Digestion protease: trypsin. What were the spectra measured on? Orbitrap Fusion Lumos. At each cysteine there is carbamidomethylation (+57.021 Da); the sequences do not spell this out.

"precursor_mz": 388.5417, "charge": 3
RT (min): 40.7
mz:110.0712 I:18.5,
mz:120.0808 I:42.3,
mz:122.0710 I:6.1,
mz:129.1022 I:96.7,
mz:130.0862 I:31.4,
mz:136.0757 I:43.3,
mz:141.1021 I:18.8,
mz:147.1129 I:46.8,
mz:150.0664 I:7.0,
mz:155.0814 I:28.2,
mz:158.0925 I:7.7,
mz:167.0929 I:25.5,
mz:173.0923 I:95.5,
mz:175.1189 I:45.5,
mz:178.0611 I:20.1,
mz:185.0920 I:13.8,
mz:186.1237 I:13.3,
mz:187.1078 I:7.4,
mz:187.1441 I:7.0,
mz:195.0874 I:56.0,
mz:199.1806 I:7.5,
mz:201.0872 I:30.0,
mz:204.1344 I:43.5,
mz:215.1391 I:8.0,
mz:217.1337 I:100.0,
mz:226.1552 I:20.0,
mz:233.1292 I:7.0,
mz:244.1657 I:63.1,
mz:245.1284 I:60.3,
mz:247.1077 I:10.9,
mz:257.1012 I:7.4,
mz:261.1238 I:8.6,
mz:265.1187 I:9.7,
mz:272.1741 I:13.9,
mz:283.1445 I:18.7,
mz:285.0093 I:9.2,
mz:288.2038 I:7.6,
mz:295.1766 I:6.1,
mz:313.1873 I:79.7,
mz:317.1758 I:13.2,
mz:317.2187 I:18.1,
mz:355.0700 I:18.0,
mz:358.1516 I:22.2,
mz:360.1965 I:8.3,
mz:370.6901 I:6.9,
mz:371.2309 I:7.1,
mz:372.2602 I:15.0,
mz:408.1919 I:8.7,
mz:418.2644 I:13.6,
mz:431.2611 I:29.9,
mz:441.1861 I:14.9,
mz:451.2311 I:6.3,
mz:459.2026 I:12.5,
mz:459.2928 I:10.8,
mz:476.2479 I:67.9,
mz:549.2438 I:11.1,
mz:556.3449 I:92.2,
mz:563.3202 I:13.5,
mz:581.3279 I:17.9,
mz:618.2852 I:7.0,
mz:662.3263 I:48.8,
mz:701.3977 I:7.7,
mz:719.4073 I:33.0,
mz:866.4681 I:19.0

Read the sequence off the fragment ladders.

Since the precursor at m/z 388.5417 has charge 3+, its neutral mass is 1162.603 Da.

Reading from the C-terminal end, the y series starts at water plus a proton (19.018):
y1 147.1129: +128.0951 = K
y2 244.1657: +97.0528 = P
y3 372.2602: +128.0945 = K
y4 459.2928: +87.0326 = S
y5 556.3449: +97.0521 = P
y6 719.4073: +163.0624 = Y
Interval from the last y ion to the full peptide (MH+): 444.20 = an unassigned stretch

Partial sequence: [gap 444.20]YPSKPK.

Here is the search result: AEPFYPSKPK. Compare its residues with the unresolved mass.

444.20 Da is AEPF, whose residues add up to 444.201.
Whole peptide: calculated 1162.602 Da, measured 1162.603.

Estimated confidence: almost certain
Identified fragments:
Imm-F 120.0808
y1-H2O+ 129.1022
y1-NH3+ 130.0862
Imm-Y 136.0757
y1+ 147.1129
a2+ 173.0923
b2+ 201.0872
y2-H2O+ 226.1552
y2+ 244.1657
internal-PSK-H2O 295.1766
internal-PSK 313.1873
y3+ 372.2602
internal-PFY 408.1919
y4+ 459.2928
internal-YPSK 476.2479
y5+ 556.3449
y6-H2O+ 701.3977
y6+ 719.4073
Probably mixed in: GHYTIGK, charge 2, m/z 388.21; its peaks: b2+ 195.0874, y2+ 204.1344, y3+ 317.2187, b3+ 358.1516, y4+ 418.2644, y5+ 581.3279